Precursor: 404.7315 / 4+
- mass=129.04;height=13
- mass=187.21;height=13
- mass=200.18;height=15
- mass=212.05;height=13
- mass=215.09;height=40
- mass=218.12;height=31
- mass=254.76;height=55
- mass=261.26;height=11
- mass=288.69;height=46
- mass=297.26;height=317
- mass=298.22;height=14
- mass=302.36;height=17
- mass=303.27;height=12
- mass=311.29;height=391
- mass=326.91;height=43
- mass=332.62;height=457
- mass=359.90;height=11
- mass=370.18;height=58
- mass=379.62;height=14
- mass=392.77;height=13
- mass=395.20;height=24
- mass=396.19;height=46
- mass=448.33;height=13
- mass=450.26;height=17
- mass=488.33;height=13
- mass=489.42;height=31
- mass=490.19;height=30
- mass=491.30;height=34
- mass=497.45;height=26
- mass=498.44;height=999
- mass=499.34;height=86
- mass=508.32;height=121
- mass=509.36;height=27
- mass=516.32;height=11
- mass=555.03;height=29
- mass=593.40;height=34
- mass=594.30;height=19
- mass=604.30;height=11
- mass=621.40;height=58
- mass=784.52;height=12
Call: KHEILPNYLPHVR (99%)
Modifications: none
Monoisotopic mass: 1614.8994 Da
Precursor mass error: -1.6 ppm
Bond coverage: 1 of 12
Protein: Uncharacterized protein (Tb11.01.6620, Q381T7)
Protein's organism: Trypanosoma brucei
Residues the ladder does not order: K1-E3, I4-R13
Ions assigned: b3 = 395.20, a5 = 593.40, b5(2+) or y5(2+) = 311.29, y8(3+) or b8(3+) = 332.62, y8(2+) or b8(2+) = 498.44, y4 or b4 = 508.32

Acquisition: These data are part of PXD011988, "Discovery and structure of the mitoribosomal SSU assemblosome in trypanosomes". organism=Trypanosoma brucei brucei TREU927. Sample details: strain: TREU927; material: affinity-purified mitoribosomal small subunit assembly intermediate. Protease for the digest: trypsin. Spectra from LTQ Orbitrap Elite. Fragment m/z values are accurate only to about 0.5.